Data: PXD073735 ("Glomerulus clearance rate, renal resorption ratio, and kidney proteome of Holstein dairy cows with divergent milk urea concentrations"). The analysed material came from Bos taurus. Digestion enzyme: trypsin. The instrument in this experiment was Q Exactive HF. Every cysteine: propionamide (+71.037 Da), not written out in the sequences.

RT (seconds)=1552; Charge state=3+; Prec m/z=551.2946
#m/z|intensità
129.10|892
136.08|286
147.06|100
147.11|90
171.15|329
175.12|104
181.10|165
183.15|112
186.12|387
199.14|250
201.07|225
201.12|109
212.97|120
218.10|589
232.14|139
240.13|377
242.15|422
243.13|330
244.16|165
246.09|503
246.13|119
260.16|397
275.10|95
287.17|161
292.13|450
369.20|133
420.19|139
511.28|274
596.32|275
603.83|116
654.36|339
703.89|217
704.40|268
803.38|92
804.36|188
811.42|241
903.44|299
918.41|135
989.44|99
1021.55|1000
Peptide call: ACVTGKPISQGGIHGR
Reliability: 0.99
Modified residues: only the fixed ones
Precursor mass error: -0.3 ppm
Share of listed intensity explained: 41%
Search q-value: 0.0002
Specificity: one end was not made by the enzyme
Identified fragments: 175.12 (y1), 218.10 (a2), 232.14 (y2), 246.09 (b2), 287.17 (int. TGK), 369.20 (y3), 511.28 (y10++), 596.32 (y6), 603.83 (y12++), 654.36 (y13++), 703.89 (y14++), 704.40 (y14++ isotope), 811.42 (y8), 1021.55 (y10)